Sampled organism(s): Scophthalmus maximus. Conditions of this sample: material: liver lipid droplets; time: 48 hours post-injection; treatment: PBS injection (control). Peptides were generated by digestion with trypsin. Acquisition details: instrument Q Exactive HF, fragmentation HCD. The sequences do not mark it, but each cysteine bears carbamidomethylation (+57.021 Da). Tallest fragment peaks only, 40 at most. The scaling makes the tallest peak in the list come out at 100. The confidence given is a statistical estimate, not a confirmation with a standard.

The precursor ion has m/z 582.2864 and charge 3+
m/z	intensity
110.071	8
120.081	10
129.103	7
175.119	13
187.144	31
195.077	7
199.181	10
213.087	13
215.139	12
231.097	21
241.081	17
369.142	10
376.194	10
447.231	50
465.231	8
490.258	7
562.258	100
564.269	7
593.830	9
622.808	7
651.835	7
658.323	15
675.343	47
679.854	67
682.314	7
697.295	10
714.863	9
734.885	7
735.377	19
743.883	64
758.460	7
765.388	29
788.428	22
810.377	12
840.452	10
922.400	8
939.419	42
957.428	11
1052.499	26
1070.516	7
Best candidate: EEQGDRLELLDANSR (99%)
Mods: none
Molecular formula: C70H117N23O29
Precursor mass error: -0.8 ppm
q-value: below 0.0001
Measured neutral mass: 1743.837 Da
Residues the ladder does not order: G4-D5, R6-E8, N13-S14
Explained peaks:
110.071	8	unknown
120.081	10	unknown
129.103	7	unknown
175.119	13	y(1)
187.144	31	unknown
195.077	7	unknown
199.181	10	unknown
213.087	13	unknown
215.139	12	unknown
231.097	21	a(2)
241.081	17	b(2)-18
369.142	10	b(3)-18
376.194	10	y(3)
447.231	50	y(4)
465.231	8	unknown
490.258	7	unknown
562.258	100	y(5)
564.269	7	unknown
593.830	9	y(10)^2
622.808	7	unknown
651.835	7	unknown
658.323	15	unknown
675.343	47	y(6)
679.854	67	y(12)^2
682.314	7	unknown
697.295	10	b(6)-18
714.863	9	unknown
734.885	7	y(13)-18^2
735.377	19	y(13)-17^2
743.883	64	y(13)^2
758.460	7	unknown
765.388	29	unknown
788.428	22	y(7)
810.377	12	b(7)-18
840.452	10	unknown
922.400	8	unknown
939.419	42	b(8)-18
957.428	11	b(8)
1052.499	26	b(9)-18
1070.516	7	b(9)